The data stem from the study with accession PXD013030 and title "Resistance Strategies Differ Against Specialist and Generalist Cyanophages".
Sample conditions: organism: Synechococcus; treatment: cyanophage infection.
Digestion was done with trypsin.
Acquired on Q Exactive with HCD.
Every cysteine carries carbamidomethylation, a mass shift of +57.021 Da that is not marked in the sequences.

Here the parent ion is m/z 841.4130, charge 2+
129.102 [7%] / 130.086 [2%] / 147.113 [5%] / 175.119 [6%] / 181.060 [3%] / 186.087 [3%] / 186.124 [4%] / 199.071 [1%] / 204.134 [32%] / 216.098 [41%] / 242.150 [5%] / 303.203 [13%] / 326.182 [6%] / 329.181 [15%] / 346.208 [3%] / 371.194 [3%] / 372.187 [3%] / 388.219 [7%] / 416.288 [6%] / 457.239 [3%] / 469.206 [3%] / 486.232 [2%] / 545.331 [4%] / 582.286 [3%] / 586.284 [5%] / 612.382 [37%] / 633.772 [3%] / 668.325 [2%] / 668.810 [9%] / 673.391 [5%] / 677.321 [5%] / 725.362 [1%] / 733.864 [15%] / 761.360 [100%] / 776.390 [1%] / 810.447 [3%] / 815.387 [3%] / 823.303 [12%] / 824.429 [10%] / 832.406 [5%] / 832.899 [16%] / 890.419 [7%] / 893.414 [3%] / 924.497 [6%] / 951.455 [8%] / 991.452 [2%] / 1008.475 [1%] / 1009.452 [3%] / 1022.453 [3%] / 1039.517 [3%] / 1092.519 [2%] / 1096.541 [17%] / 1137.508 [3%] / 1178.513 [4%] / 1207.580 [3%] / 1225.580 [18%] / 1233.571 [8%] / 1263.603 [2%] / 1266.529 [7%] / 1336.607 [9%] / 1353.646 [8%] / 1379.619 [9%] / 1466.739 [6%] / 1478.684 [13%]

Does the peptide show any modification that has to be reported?
No modification to report.

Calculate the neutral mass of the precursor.
Evaluating 2 × (m/z − 1.00728) gives 1680.811 Da.

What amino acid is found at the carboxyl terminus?
Lysine, written K.

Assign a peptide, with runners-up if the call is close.
SQLQEGDNHQELVGK (confidence 99%)

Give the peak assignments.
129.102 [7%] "y1-H2O" / 130.086 [2%] "y1-NH3" / 147.113 [5%] "y1" / 175.119 [6%] "n/a" / 181.060 [3%] "n/a" / 186.087 [3%] "n/a" / 186.124 [4%] "y2-H2O" / 199.071 [1%] "b2-NH3" / 204.134 [32%] "y2" / 216.098 [41%] "b2" / 242.150 [5%] "int(QL)" / 303.203 [13%] "y3" / 326.182 [6%] "n/a" / 329.181 [15%] "b3" / 346.208 [3%] "n/a" / 371.194 [3%] "int(LQE)" / 372.187 [3%] "n/a" / 388.219 [7%] "n/a" / 416.288 [6%] "y4" / 457.239 [3%] "b4" / 469.206 [3%] "n/a" / 486.232 [2%] "n/a" / 545.331 [4%] "y5" / 582.286 [3%] "n/a" / 586.284 [5%] "b5" / 612.382 [37%] "n/a" / 633.772 [3%] "b11++" / 668.325 [2%] "y12-H2O++" / 668.810 [9%] "y12-NH3++" / 673.391 [5%] "y6" / 677.321 [5%] "y12++" / 725.362 [1%] "y13-NH3++" / 733.864 [15%] "y13++" / 761.360 [100%] "n/a" / 776.390 [1%] "n/a" / 810.447 [3%] "y7" / 815.387 [3%] "n/a" / 823.303 [12%] "n/a" / 824.429 [10%] "n/a" / 832.406 [5%] "prec-H2O++" / 832.899 [16%] "prec-NH3++" / 890.419 [7%] "n/a" / 893.414 [3%] "n/a" / 924.497 [6%] "y8" / 951.455 [8%] "n/a" / 991.452 [2%] "n/a" / 1008.475 [1%] "n/a" / 1009.452 [3%] "n/a" / 1022.453 [3%] "n/a" / 1039.517 [3%] "y9" / 1092.519 [2%] "n/a" / 1096.541 [17%] "y10" / 1137.508 [3%] "n/a" / 1178.513 [4%] "n/a" / 1207.580 [3%] "y11-H2O" / 1225.580 [18%] "y11" / 1233.571 [8%] "n/a" / 1263.603 [2%] "n/a" / 1266.529 [7%] "b11" / 1336.607 [9%] "y12-NH3" / 1353.646 [8%] "y12" / 1379.619 [9%] "b12" / 1466.739 [6%] "y13" / 1478.684 [13%] "b13"

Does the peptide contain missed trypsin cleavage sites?
None were missed.

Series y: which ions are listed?
y1, y2, y3, y4, y5, y6, y7, y8, y9, y10, y11, y12 and y13.